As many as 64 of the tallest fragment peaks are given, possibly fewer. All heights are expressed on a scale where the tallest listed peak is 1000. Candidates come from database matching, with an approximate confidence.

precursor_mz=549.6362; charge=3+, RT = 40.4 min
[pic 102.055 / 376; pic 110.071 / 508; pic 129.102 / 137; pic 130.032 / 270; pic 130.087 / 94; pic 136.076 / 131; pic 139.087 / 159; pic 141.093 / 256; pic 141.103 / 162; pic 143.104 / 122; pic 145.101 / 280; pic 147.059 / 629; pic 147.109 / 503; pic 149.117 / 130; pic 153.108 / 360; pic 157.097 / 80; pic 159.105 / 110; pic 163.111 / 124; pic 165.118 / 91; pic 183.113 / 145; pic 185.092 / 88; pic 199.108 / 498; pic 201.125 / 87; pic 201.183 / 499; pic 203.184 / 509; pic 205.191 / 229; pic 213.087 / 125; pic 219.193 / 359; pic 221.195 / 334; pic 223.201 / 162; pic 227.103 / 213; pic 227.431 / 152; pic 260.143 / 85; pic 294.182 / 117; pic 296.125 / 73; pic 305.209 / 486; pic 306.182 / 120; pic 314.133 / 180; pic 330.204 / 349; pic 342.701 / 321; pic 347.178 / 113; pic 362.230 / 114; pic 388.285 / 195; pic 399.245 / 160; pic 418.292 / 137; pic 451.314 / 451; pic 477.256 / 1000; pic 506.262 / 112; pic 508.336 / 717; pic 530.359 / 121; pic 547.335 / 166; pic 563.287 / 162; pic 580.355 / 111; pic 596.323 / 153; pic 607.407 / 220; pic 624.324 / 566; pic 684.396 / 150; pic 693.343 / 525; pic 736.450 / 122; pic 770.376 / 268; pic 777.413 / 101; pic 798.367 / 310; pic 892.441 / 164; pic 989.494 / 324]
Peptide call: (+304.21)-GDFC(+71.04)IEVGK(+304.21), 0.90
Modifications: an iTRAQ 8-plex tag on the N-terminus, propionamide on C4 and an iTRAQ 8-plex tag on K9; Precursor error: -5.5 ppm; Intensity explained: 30%; Order not fixed by the main ion series: none
Peak labels:
451.31: y1 +K(+304.21)
508.34: y2 +G
607.41: y3 +V
736.45: y4 +E
362.23: b1 +(+304.21)-G
477.26: b2 +D
624.32: b3 +F
798.37: b4 +C(+71.04)
596.32: a3
770.38: a4
102.06: immonium E
305.21: whole tag

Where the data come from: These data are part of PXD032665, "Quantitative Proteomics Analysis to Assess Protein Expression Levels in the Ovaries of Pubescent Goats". Origin (species): Capra hircus. Sample details: strain: Anhui white goat; material: ovary; itraq mix: prepubertal and pubertal ovaries. Proteolytic enzyme: trypsin. Recorded on Q Exactive HF.